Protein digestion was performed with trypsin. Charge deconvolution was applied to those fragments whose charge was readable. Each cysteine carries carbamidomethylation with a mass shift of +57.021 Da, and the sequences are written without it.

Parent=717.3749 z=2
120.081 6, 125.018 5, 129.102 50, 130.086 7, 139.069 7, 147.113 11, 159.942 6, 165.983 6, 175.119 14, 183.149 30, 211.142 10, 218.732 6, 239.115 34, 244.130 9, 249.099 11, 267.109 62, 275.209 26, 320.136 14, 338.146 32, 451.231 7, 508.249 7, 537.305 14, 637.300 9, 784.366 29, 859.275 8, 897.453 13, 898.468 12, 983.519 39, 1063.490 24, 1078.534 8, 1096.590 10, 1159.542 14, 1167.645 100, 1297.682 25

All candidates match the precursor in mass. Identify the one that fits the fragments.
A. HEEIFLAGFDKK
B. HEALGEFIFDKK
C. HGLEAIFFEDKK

HEALGEFIFDKK, candidate B. b and y ions with a match: 7 for A, 14 for B and 4 for C.

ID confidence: 99%
Peak annotations:
147.11: y1
275.21: y2
537.31: y4
983.52: y8
1096.59: y9
1167.65: y10
267.11: b2
338.15: b3
451.23: b4
508.25: b5
637.30: b6
784.37: b7
897.45: b8
1159.54: b10
129.10: y1-H2O
130.09: y1-NH3
249.10: b2-H2O
320.14: b3-H2O
239.12: a2
244.13: int DK
120.08: F immonium